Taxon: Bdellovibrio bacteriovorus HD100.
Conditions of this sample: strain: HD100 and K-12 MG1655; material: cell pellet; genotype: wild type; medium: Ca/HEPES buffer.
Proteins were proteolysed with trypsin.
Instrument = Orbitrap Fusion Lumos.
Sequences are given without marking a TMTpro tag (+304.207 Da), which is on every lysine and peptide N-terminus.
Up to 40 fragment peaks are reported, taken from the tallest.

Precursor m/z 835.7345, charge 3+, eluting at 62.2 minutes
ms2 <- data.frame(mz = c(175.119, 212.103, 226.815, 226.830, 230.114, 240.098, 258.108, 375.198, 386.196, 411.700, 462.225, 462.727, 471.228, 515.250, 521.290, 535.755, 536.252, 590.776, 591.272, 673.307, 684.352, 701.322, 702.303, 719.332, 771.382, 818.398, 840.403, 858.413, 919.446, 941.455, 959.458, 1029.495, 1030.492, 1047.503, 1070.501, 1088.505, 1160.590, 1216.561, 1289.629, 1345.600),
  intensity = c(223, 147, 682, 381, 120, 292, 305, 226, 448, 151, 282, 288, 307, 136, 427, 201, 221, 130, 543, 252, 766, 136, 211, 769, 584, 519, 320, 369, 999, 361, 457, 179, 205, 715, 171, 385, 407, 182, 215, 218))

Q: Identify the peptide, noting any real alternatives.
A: SEYSSTEQELQTVQSEAER (confidence 99%)

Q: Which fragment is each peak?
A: {"y1": 175.119, "internal QT-H2O": 212.103, "internal QT": 230.114, "internal EQ-H2O": 240.098, "internal EQ": 258.108, "y3": 375.198, "y9-H2O++": 515.250, "b2": 521.290, "y5": 591.272, "b3": 684.352, "y6-H2O": 701.322, "y6-NH3": 702.303, "y6": 719.332, "b4": 771.382, "y7": 818.398, "b5-H2O": 840.403, "b5": 858.413, "y8": 919.446, "b6-H2O": 941.455, "b6": 959.458, "y9-H2O": 1029.495, "y9-H2O 13C": 1030.492, "y9": 1047.503, "b7-H2O": 1070.501, "b7": 1088.505, "y10": 1160.590, "b8": 1216.561, "y11": 1289.629, "b9": 1345.600}

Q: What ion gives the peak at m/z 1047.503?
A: m/z 1047.503: y9, the last 9 residues (QTVQSEAER), charge 1+.

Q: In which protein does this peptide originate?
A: Probable outer membrane protein (ompA, Q6MK00), residues 273 to 291.

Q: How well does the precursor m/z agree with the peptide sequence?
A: The error is -0.9 ppm relative to the theoretical m/z of 835.7352.

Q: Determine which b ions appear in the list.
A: b2, b3, b4, b5, b6, b7, b8 and b9.